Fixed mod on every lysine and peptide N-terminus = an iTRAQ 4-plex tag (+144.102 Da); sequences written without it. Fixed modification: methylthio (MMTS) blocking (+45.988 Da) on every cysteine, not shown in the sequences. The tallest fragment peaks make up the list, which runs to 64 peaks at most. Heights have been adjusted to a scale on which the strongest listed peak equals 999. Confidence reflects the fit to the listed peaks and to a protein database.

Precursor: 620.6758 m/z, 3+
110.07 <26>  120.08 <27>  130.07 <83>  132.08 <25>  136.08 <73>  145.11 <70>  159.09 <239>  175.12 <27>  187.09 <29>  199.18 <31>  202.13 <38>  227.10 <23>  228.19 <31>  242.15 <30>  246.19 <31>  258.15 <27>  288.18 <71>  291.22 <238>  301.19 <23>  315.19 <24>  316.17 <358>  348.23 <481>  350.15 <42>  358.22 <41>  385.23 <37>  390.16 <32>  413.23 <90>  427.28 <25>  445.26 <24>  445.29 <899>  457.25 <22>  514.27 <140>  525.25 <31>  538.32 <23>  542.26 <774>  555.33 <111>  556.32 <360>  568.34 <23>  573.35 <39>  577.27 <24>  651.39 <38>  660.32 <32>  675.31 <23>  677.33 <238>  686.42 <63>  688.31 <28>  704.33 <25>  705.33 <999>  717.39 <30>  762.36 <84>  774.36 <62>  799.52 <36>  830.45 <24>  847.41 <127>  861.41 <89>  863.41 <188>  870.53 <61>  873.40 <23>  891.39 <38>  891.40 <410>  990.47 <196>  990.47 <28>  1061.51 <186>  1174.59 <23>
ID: GNPEYWVALIQPGK
Confidence: 99%
Mods: only the fixed ones; Chemical formula: C82[13C]6H134N20[15N]2O22; Calculated mass: 1859.0185 Da; Precursor mass error: -6.9 ppm; Matched intensity: 82%; Protein match: Large ribosomal subunit protein uL16 (rplP, B5ELY6); Residues: 88-101; Organism: Acidithiobacillus ferrooxidans
Annotation:
m/z 136.08: immonium Y
m/z 159.09: immonium W
m/z 202.13: b1
m/z 288.18: a2
m/z 291.22: y1
m/z 316.17: b2
m/z 348.23: y2
m/z 350.15: internal YW
m/z 385.23: a3
m/z 390.16: internal PEY
m/z 413.23: b3
m/z 427.28: y3-H2O
m/z 445.29: y3
m/z 514.27: a4
m/z 525.25: b4-NH3
m/z 542.26: b4
m/z 555.33: y4-H2O
m/z 556.32: y4-NH3
m/z 573.35: y4
m/z 675.31: internal PEYWV
m/z 677.33: a5
m/z 686.42: y5
m/z 688.31: b5-NH3
m/z 705.33: b5
m/z 799.52: y6
m/z 863.41: a6
m/z 870.53: y7
m/z 873.40: b6-H2O
m/z 891.40: b6
m/z 990.47: b7
m/z 1061.51: b8
m/z 1174.59: b9

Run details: The sample comes from Acidithiobacillus ferrooxidans ATCC 53993. Sample conditions: strain: ATCC 53993; material: cells; itraq mix: control (114), adapted to 100 mM CdSO4 (115), 60 min shock in 75 mM CdSO4 (116). Enzyme used for proteolysis: trypsin. The data come from TripleTOF 5600.